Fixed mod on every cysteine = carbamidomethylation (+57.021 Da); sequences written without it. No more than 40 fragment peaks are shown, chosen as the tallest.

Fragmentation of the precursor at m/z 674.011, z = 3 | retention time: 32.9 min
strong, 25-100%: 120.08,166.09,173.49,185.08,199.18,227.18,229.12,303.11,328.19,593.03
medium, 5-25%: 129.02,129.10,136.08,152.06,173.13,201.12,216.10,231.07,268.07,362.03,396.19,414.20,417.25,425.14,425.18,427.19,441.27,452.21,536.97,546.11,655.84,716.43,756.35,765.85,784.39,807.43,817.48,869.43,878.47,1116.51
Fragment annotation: 120.08 (Imm-F), 166.09 (y(1)), 199.18 (a(2)), 227.18 (b(2)), 414.20 (internal-PTNT), 427.19 (internal-NPTN), 869.43 (b(17)-H2O(2+))
ID: LIGDAAKNQVAM(+15.99)NPTNTVF
Assignment confidence: 30%
Observed mass: 2019.011 Da

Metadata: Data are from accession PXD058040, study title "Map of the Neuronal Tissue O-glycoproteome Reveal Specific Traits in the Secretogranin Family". Derived from Homo sapiens. The sample: strain: SH-SY5Y; material: conditioned culture medium (secretome); genotype: wild type; medium: serum-free RPMI. Protein cleavage by trypsin. MS instrument: Orbitrap Fusion | fragmentation: HCD.